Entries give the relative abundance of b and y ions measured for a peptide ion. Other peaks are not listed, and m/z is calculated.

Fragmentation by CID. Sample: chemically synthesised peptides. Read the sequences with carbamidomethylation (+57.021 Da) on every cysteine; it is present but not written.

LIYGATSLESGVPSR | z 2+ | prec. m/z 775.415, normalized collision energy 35
{359.204, 949} y3+
{390.239, 20} b3+
{458.272, 90} y4+
{515.294, 120} y5+
{516.770, 20} y10++
{518.297, 30} b5+
{602.326, 170} y6+
{619.345, 40} b6+
{662.331, 270} y13++
{706.377, 40} b7+
{731.368, 190} y7+
{819.461, 60} b8+
{844.452, 100} y8+
{931.484, 130} y9+
{948.504, 110} b9+
{1032.532, 130} y10+
{1035.536, 90} b10+
{1092.557, 80} b11+
{1103.569, 40} y11+
{1160.591, 90} y12+
{1191.626, 999} b12+
{1323.654, 80} y13+
{1375.710, 10} b14+

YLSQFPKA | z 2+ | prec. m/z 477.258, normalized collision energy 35
{218.150, 20} y2+
{277.155, 360} b2+
{315.203, 90} y3+
{364.187, 40} b3+
{432.734, 70} b7++
{462.271, 80} y4+
{492.245, 20} b4+
{590.330, 40} y5+
{639.314, 50} b5+
{677.362, 999} y6+
{736.366, 20} b6+
{790.446, 40} y7+

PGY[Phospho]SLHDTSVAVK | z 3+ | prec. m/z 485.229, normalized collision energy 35
{147.113, 90} y1+
{155.081, 20} b2+
{159.113, 10} y3++
{246.181, 70} y2+
{317.218, 70} y3+
{368.147, 579} b6++
{398.111, 130} b3+
{416.287, 80} y4+
{425.660, 749} b7++
{428.730, 350} y8++
{476.184, 629} b8++
{503.319, 140} y5+
{519.700, 140} b9++
{528.788, 70} y10++
{569.234, 210} b10++
{598.227, 210} b5+
{604.366, 999} y6+
{604.753, 240} b11++
{650.303, 150} y11++
{654.287, 80} b12++
{678.813, 779} y12++
{719.393, 789} y7+
{735.286, 60} b6+
{850.313, 40} b7+
{856.452, 20} y8+
{951.361, 10} b8+
{1038.393, 10} b9+
{1208.498, 50} b11+